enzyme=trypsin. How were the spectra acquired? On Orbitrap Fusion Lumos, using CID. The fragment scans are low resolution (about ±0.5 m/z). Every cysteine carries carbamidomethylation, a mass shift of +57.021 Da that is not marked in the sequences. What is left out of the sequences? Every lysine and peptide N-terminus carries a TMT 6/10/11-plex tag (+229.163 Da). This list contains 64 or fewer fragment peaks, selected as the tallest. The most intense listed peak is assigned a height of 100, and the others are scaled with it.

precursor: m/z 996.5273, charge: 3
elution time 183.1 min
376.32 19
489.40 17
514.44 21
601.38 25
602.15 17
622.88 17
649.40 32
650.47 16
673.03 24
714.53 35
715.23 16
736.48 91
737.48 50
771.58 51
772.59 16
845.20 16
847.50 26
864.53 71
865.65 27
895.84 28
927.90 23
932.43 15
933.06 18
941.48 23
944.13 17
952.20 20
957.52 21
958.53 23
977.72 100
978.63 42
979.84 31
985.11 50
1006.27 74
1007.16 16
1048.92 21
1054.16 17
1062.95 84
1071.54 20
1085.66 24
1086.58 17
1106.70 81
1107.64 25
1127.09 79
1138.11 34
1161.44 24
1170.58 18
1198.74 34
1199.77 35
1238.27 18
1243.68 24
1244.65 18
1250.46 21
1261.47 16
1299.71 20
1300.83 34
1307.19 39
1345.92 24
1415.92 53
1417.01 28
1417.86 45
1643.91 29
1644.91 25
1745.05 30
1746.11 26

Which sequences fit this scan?
1) GNLSLGWQLTSQETHELQSCLK | 99%

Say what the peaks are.
y1	376.32
y2	489.40
b3	514.44
b4	601.38
y3	649.40
y3 isotope	650.47
y9^2+	673.03
b5	714.53
y4	736.48
y4 isotope	737.48
b6	771.58
b6 isotope	772.59
y12^2+	845.20
y5-NH3	847.50
y5	864.53
y5 isotope	865.65
b15^2+	941.48
y14^2+	952.20
b7	957.52
y6	977.72
y6 isotope	978.63
b16^2+	1006.27
b17^2+	1062.95
b8	1085.66
b8 isotope	1086.58
y7	1106.70
y7 isotope	1107.64
b19^2+	1170.58
b9	1198.74
y8	1243.68
y8 isotope	1244.65
b20^2+	1250.46
b10	1299.71
b13	1643.91
b13 isotope	1644.91
b14	1745.05
b14 isotope	1746.11

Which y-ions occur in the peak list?
y1, y2, y3, y4, y5, y6, y7, y8, y9, y12 and y14.